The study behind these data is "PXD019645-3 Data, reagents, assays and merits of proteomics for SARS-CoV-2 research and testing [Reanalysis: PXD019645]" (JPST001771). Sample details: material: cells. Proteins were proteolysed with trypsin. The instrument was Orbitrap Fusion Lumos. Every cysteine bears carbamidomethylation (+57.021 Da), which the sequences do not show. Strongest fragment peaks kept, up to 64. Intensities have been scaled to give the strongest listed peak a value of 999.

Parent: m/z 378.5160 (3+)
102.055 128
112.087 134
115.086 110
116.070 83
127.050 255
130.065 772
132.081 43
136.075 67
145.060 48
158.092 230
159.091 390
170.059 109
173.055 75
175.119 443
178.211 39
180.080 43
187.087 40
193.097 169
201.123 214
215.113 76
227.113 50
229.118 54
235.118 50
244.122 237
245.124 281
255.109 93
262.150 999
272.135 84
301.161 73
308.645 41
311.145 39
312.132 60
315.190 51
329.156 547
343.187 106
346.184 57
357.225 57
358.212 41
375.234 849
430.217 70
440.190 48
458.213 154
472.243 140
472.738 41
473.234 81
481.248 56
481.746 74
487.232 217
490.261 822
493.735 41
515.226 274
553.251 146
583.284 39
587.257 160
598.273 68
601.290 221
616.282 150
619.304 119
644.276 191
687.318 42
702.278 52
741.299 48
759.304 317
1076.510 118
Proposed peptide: GDRWEDLSR [99%]
Molecular formula: C47H72N16O17
Peak assignments:
102.055 → E immonium
112.087 → R-17 immonium
145.060 → a(2)
158.092 → y(1)-17
159.091 → W immonium
173.055 → b(2)
175.119 → y(1)
201.123 → internal-LS
229.118 → internal-DL
245.124 → y(2)-17
262.150 → y(2)
272.135 → internal-DR
301.161 → a(3)
311.145 → b(3)-18
312.132 → b(3)-17
315.190 → internal-RW-28
329.156 → b(3)
343.187 → internal-RW
357.225 → y(3)-18
375.234 → y(3)
458.213 → internal-DRW
473.234 → y(4)-17
481.248 → y(7)(2+)
490.261 → y(4)
587.257 → internal-DRWE
601.290 → y(5)-18
616.282 → a(5)
619.304 → y(5)
644.276 → b(5)
741.299 → b(6)-18
759.304 → b(6)
1076.510 → y(8)